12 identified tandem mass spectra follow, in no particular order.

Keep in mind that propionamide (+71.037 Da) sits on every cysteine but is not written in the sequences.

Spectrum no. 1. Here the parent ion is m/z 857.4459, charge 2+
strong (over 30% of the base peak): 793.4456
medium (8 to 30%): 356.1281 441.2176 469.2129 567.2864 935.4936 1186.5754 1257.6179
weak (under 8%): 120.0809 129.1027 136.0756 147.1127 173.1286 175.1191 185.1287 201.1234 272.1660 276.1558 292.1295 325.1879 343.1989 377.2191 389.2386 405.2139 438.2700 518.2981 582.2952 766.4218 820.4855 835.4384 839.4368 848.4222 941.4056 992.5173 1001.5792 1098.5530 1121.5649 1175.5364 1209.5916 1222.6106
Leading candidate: SILCQYPASLPDAHK
Match confidence: 90%
Interpreted peaks: [(935.4936, "y9"), (567.2864, "y5"), (129.1027, "y1-H2O"), (1098.5530, "y10"), (136.0756, "imm. Y"), (201.1234, "b2"), (147.1127, "y1"), (848.4222, "prec-H2O++"), (173.1286, "a2"), (1209.5916, "y11-NH3")]

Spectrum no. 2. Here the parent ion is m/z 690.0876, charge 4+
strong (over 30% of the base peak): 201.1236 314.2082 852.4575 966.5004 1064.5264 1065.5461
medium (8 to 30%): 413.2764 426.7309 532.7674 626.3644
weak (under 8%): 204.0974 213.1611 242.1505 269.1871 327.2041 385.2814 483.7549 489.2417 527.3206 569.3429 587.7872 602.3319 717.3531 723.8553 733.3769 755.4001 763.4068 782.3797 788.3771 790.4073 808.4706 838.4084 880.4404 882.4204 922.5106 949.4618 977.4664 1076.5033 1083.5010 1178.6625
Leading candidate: LDQRPGGEETVEIEKEETDLENAR
Match confidence: 90%
Interpreted peaks: [(201.1236, "a2"), (1076.5033, "y9"), (788.3771, "y13++"), (602.3319, "y5"), (489.2417, "y4"), (717.3531, "y6"), (723.8553, "y12++"), (1083.5010, "b10")]

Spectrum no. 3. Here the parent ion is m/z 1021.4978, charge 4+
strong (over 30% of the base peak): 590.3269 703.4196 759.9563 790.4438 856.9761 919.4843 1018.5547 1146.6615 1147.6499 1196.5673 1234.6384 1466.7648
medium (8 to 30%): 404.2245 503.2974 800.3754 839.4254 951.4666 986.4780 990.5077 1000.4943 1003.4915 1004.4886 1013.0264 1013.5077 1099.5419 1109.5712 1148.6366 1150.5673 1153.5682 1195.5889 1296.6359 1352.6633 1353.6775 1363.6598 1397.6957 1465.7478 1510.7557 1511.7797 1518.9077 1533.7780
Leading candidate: EKEEVGQWLTNTIDTLNMQVDQFESEVESLSVQTR
Match confidence: 90%
Interpreted peaks: [(590.3269, "y5"), (919.4843, "y8"), (790.4438, "y7"), (1018.5547, "y9"), (1234.6384, "y11"), (703.4196, "y6"), (503.2974, "y4"), (404.2245, "y3"), (1099.5419, "b9"), (1363.6598, "y12"), (986.4780, "b17++"), (1510.7557, "y13"), (1397.6957, "b12-H2O"), (1296.6359, "b11-H2O"), (800.3754, "b7")]

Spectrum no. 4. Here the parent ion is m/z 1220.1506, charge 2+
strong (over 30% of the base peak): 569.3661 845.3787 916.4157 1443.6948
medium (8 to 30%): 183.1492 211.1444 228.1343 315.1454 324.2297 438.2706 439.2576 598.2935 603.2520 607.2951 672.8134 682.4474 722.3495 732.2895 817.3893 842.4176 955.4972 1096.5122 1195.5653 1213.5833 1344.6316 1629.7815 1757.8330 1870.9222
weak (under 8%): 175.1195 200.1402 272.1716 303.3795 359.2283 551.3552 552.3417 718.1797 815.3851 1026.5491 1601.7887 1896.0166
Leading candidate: (pyro)-QPHQEELAPTVMVWQIPLLNI
Match confidence: 99%
Interpreted peaks: [(916.4157, "b8"), (569.3661, "y5"), (845.3787, "b7"), (1443.6948, "b13"), (211.1444, "int IP"), (1757.8330, "b15"), (732.2895, "b6"), (1344.6316, "b12"), (1870.9222, "b16"), (324.2297, "int IPL"), (1213.5833, "b11"), (183.1492, "int IP-CO"), (438.2706, "int PLLN"), (598.2935, "b11-H2O++"), (228.1343, "y2-H2O"), (722.3495, "b13++"), (603.2520, "b5"), (682.4474, "y6"), (1096.5122, "b10-H2O"), (315.1454, "int WQ"), (1629.7815, "b14"), (607.2951, "b11++"), (672.8134, "b12++"), (817.3893, "a7"), (1195.5653, "b11-H2O"), (552.3417, "y5-NH3"), (815.3851, "b14++"), (359.2283, "y3")]

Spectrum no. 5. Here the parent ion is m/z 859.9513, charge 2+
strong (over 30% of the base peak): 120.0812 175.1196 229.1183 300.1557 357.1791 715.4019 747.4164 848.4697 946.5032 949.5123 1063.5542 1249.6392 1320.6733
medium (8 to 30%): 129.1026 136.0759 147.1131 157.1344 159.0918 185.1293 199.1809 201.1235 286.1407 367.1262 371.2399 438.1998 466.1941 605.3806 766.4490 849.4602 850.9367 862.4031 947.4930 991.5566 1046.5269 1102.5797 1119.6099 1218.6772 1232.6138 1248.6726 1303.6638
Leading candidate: IDAVAWNTTPYQLAR
Match confidence: 99%
Interpreted peaks: [(1249.6392, "y10"), (1320.6733, "y11"), (1063.5542, "y9"), (300.1557, "b3"), (747.4164, "y6"), (949.5123, "y8"), (229.1183, "b2"), (357.1791, "int DAVA"), (175.1196, "y1"), (848.4697, "y7"), (850.9367, "prec-H2O++"), (286.1407, "int DAV"), (136.0759, "imm. Y"), (1046.5269, "y9-NH3"), (185.1293, "int LA"), (201.1235, "a2"), (159.0918, "imm. W"), (157.1344, "int LA-CO")]

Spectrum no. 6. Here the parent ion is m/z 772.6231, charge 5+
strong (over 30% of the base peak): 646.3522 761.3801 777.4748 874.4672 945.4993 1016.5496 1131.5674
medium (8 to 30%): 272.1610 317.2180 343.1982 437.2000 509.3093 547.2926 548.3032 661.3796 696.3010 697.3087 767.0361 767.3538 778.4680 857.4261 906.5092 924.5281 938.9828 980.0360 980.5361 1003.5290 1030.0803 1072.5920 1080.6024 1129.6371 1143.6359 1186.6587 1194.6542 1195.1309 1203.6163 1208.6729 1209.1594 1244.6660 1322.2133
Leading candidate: TVAALALLFAIHSYKPAPFFVLDEIDAALDNTNIGK
Match confidence: 90%
Interpreted peaks: [(761.3801, "y7"), (874.4672, "y8"), (945.4993, "y9"), (1016.5496, "y10"), (1131.5674, "y11"), (646.3522, "y6"), (924.5281, "b18-NH3++"), (272.1610, "b3"), (343.1982, "b4"), (1129.6371, "b21++"), (1244.6660, "y12"), (857.4261, "y8-NH3"), (317.2180, "y3"), (509.3093, "b6-H2O")]

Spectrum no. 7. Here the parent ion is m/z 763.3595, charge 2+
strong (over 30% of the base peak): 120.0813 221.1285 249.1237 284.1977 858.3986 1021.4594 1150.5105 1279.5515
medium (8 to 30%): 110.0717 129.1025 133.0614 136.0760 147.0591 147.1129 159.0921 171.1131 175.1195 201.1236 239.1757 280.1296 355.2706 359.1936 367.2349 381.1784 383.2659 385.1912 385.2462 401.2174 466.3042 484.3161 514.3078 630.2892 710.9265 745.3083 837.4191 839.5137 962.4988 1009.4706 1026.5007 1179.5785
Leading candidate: CPLDPYFIM(ox)PDK
Match confidence: 90%
Interpreted peaks: [(120.0813, "imm. F"), (136.0760, "imm. Y"), (1026.5007, "y8"), (962.4988, "y8-CH4SO"), (129.1025, "y1-H2O"), (359.1936, "y3"), (385.1912, "b3"), (1009.4706, "y8-NH3"), (147.1129, "y1"), (147.0591, "a1")]

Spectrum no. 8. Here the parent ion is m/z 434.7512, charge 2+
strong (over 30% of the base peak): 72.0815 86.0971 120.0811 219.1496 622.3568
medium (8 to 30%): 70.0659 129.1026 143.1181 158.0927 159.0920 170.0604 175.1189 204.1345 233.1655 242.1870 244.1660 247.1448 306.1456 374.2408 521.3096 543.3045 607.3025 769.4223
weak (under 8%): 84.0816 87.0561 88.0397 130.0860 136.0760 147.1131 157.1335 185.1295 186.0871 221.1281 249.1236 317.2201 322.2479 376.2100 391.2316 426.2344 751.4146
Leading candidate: VFTFGLGK
Match confidence: 99%
Interpreted peaks: [(72.0815, "imm. V"), (120.0811, "imm. F"), (86.0971, "imm. L/I"), (219.1496, "a2"), (622.3568, "y6"), (374.2408, "y4"), (129.1026, "y1-H2O"), (204.1345, "y2"), (521.3096, "y5"), (247.1448, "b2"), (306.1456, "int TFG"), (769.4223, "y7"), (147.1131, "y1"), (84.0816, "imm. K-NH3"), (249.1236, "int FT"), (317.2201, "y3"), (376.2100, "y7-H2O++"), (751.4146, "y7-H2O"), (221.1281, "int FT-CO"), (426.2344, "prec-NH3++"), (130.0860, "y1-NH3")]

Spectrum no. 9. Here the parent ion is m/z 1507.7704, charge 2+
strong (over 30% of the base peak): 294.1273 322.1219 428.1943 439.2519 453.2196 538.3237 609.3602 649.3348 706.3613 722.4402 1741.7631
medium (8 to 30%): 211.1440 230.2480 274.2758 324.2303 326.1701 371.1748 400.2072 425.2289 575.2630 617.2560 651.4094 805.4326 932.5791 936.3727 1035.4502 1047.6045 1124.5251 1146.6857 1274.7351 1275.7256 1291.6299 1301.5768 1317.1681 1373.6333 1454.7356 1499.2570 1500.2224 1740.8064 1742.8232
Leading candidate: LPIIDVAPLDVGAPDQEFGFDVGPVCFL
Match confidence: 90%
Interpreted peaks: [(706.3613, "y6"), (453.2196, "y3"), (609.3602, "int PIIDVA"), (722.4402, "b7"), (322.1219, "int CF"), (649.3348, "y5"), (294.1273, "int CF-CO"), (428.1943, "int GPVC"), (538.3237, "int PIIDV"), (324.2303, "b3"), (1274.7351, "b13"), (651.4094, "b6"), (371.1748, "int PVC"), (1740.8064, "y15"), (805.4326, "y7"), (211.1440, "b2"), (617.2560, "int PDQEF"), (1146.6857, "b11"), (1047.6045, "b10"), (326.1701, "int PLD"), (1124.5251, "y10"), (932.5791, "b9"), (1499.2570, "prec-NH3++")]

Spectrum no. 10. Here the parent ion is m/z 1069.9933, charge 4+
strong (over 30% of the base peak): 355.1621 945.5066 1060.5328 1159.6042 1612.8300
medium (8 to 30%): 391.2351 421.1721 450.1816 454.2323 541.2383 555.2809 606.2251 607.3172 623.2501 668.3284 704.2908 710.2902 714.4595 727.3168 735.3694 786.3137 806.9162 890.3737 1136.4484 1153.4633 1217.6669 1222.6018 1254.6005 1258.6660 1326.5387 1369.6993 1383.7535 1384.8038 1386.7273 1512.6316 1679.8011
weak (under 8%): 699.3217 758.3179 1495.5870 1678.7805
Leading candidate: MAYQEYPNSQNWPEDTNFCFQPEQVVDPIQTDPFK
Match confidence: 90%
Interpreted peaks: [(945.5066, "y8"), (1612.8300, "y14"), (1159.6042, "y10"), (1060.5328, "y9"), (355.1621, "int QPE"), (391.2351, "y3"), (727.3168, "int PNSQNW"), (786.3137, "b6"), (1258.6660, "y11"), (704.2908, "int PEDTNF"), (1512.6316, "b12"), (454.2323, "int PEQV"), (623.2501, "b5"), (541.2383, "int PNSQN"), (1326.5387, "b11"), (735.3694, "y6"), (668.3284, "int PEQVVD"), (806.9162, "y14++"), (1386.7273, "y12"), (421.1721, "int YQE"), (555.2809, "int PIQTD"), (450.1816, "int CFQ"), (1369.6993, "y12-NH3"), (606.2251, "b5-NH3"), (1495.5870, "b12-NH3"), (758.3179, "a6")]

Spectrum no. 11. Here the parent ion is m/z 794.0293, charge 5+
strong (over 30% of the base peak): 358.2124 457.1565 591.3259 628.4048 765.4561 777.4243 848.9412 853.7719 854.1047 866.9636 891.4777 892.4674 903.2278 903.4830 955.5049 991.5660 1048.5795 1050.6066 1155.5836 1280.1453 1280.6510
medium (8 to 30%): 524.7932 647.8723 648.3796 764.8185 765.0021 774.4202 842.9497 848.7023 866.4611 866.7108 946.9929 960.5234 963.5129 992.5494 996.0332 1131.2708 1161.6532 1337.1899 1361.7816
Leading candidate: FPIFAALLGNHILPDEDLASFHWSLLGPEHPLASLK
Match confidence: 90%
Interpreted peaks: [(628.4048, "y6"), (1048.5795, "y10"), (854.1047, "y23+++ iso1"), (1280.6510, "y23++ iso1"), (891.4777, "y24+++"), (853.7719, "y23+++"), (358.2124, "b3"), (591.3259, "b11++"), (1280.1453, "y23++"), (991.5660, "y9"), (457.1565, "int PDED"), (866.9636, "b16-NH3++ iso1"), (765.4561, "y7"), (774.4202, "y14++"), (648.3796, "b12++ iso1"), (866.4611, "b16-NH3++"), (842.9497, "y15++"), (647.8723, "b12++"), (1361.7816, "y13"), (1161.6532, "y11"), (524.7932, "y10++")]

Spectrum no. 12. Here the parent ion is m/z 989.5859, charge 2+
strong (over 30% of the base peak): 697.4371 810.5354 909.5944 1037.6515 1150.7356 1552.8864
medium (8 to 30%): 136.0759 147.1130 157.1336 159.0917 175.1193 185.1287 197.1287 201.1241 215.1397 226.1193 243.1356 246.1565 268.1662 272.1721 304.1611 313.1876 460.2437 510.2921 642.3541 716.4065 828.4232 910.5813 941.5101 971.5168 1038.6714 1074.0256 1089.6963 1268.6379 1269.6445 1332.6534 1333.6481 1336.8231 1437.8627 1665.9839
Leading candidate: AIQIDTWLQVIPQLIAR
Match confidence: 99%
Interpreted peaks: [(697.4371, "y6"), (1150.7356, "y10"), (1037.6515, "y9"), (1552.8864, "y13"), (909.5944, "y8"), (313.1876, "b3"), (1336.8231, "y11"), (175.1193, "y1"), (1437.8627, "y12"), (185.1287, "b2"), (1665.9839, "y14"), (828.4232, "b7"), (159.0917, "imm. W"), (157.1336, "a2"), (941.5101, "b8"), (246.1565, "y2"), (642.3541, "b6"), (226.1193, "int PQ")]

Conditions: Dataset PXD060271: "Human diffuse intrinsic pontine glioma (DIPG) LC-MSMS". Source organism: Homo sapiens. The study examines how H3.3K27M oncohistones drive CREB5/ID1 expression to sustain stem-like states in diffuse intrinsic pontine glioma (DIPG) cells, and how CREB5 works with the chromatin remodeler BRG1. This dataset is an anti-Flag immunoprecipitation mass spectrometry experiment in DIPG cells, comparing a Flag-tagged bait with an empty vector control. Digestion: trypsin. For these measurements the instrument was Q Exactive HF and fragmentation was done by HCD.